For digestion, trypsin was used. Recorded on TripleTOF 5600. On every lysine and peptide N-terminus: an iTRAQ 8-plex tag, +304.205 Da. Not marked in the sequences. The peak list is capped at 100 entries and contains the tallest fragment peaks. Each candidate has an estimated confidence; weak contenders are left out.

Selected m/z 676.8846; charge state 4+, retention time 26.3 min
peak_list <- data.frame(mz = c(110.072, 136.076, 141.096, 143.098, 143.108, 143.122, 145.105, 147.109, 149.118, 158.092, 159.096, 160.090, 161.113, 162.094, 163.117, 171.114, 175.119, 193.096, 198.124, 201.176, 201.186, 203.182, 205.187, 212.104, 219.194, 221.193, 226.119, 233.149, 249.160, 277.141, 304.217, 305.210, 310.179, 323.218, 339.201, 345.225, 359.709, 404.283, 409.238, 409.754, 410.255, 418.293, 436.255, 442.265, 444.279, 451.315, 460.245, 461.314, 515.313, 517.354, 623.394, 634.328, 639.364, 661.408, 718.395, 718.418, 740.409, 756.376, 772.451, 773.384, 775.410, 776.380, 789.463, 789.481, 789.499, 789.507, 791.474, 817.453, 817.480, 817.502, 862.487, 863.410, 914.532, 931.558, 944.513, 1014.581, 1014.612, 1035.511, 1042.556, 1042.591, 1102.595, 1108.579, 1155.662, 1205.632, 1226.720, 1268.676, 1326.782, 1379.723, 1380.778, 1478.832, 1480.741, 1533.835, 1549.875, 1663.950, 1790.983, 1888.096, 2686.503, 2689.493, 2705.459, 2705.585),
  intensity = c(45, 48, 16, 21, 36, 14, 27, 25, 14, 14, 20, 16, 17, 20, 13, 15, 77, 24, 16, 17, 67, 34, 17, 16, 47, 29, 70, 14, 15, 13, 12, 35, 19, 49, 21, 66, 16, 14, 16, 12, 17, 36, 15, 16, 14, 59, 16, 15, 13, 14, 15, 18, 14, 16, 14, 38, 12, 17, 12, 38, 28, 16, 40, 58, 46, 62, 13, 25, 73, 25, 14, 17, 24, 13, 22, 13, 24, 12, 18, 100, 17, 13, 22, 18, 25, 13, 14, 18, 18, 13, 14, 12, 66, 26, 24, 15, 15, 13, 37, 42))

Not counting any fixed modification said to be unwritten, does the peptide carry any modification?
No, none to report.

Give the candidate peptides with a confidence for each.
RAEGVPQIAVLVTHRPSEDAVR
Assignment confidence: 99%

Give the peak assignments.
110.07 -> imm H; 158.09 -> y1-NH3; 175.12 -> y1; 305.21 -> tag ion; 339.20 -> internal-PQI; 345.23 -> y3; 359.71 -> b4 2+; 409.24 -> b5 2+; 460.25 -> y4; 461.31 -> b1; 718.42 -> b4; 773.38 -> y7; 789.48 -> a5; 817.48 -> b5; 914.53 -> b6; 944.51 -> y17 2+; 1042.59 -> b7; 1155.66 -> b8; 1226.72 -> b9; 1379.72 -> y12; 1478.83 -> y13; 1549.88 -> y14; 1790.98 -> y16

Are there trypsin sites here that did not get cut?
Yes; the enzyme missed 1, after R1.

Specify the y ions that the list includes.
y1, y3, y4, y7, y12, y13, y14, y16 and y17.